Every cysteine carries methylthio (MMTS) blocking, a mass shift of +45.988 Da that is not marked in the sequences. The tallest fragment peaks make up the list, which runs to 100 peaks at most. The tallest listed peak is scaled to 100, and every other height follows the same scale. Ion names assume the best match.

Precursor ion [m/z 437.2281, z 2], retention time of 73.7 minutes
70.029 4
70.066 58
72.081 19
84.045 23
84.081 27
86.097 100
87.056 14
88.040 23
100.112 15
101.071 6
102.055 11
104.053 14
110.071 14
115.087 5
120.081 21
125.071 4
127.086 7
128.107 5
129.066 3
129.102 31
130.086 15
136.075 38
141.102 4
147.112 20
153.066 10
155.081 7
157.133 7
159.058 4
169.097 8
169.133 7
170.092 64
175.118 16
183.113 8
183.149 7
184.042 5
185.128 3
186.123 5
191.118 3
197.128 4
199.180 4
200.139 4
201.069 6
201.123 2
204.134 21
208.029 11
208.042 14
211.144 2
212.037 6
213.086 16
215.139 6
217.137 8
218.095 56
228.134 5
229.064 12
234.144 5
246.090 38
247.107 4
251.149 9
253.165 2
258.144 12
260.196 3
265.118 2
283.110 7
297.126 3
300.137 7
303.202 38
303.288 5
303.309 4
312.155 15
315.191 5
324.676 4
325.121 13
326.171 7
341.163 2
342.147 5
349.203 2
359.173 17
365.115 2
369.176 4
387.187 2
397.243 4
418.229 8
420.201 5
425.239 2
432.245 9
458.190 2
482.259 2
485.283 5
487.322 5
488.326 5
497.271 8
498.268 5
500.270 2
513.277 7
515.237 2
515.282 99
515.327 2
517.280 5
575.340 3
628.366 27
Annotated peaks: 147.112 = y1 | 204.134 = y2 | 303.202 = y3 | 418.229 = y4 | 515.282 = y5 | 258.144 = y5++ | 628.366 = y6 | 246.090 = b2 | 359.173 = b3 | 129.102 = y1-H2O | 130.086 = y1-NH3 | 186.123 = y2-H2O | 497.271 = y5-H2O | 229.064 = b2-NH3 | 341.163 = b3-H2O | 342.147 = b3-NH3 | 87.056 = a1 | 218.095 = a2 | 183.149 = internal LP-CO | 211.144 = internal LP | 213.086 = internal PD | 312.155 = internal PDV | 326.171 = internal LPD | 369.176 = internal PDVG | 425.239 = internal LPDV | 70.066 = P immonium | 72.081 = V immonium | 84.081 = K-NH3 immonium | 86.097 = L/I immonium | 88.040 = D immonium | 104.053 = M immonium
Putative IDs:
#1 NMLPDVGK, probability 99%
Chemical formula: C37H64N10O12S; Explained intensity: 58%; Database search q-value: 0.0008; Protein's organism: Mus musculus; Precursor neutral mass: 872.442 Da; Stretches of unproven order: N1-M2

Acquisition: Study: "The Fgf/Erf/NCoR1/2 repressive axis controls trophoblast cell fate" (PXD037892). The biological source of the sample is Mus musculus. Experimental condition: strain: TSGFP trophoblast stem cell line; material: trophoblast stem cells; genotype: Tbl1x-3xFlag overexpression; treatment: PD0325901; dose: 3 µM; extract: anti-FLAG co-immunoprecipitation of nuclear extract, on-bead digest; method: Q Exactive HF. The protein sample was treated with trypsin for digestion. Ions fragmented via HCD.